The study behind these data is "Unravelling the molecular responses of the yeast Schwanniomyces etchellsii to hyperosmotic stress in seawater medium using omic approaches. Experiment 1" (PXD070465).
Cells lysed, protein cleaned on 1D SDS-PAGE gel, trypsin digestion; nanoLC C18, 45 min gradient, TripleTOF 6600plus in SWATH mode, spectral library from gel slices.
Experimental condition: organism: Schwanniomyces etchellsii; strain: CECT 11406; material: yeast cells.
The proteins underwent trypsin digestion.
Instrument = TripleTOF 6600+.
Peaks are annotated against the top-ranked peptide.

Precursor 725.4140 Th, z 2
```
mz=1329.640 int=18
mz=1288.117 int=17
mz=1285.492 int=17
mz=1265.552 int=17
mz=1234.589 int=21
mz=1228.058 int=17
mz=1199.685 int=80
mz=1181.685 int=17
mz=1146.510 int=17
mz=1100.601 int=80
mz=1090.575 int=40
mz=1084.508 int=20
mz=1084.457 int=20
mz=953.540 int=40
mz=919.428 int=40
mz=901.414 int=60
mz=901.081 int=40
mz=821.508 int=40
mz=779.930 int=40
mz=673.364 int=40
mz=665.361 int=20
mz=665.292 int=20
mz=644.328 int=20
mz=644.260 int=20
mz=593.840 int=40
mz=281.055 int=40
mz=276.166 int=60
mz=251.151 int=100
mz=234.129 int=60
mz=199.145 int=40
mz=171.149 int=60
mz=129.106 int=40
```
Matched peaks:
953.540 y8
1100.601 y9 +F
1199.685 y10 +V
251.151 b2 +IH
1181.685 y10-H2O
Interpretation: IHVFDVRPLPEK (good)
PTMs: none | Chemical formula: C68H108N18O17 | Error: -0.4 ppm | Explained intensity: 26% | Cleavages seen: 3 of 11 | Order not shown by the fragments: I1-H2, D5-K12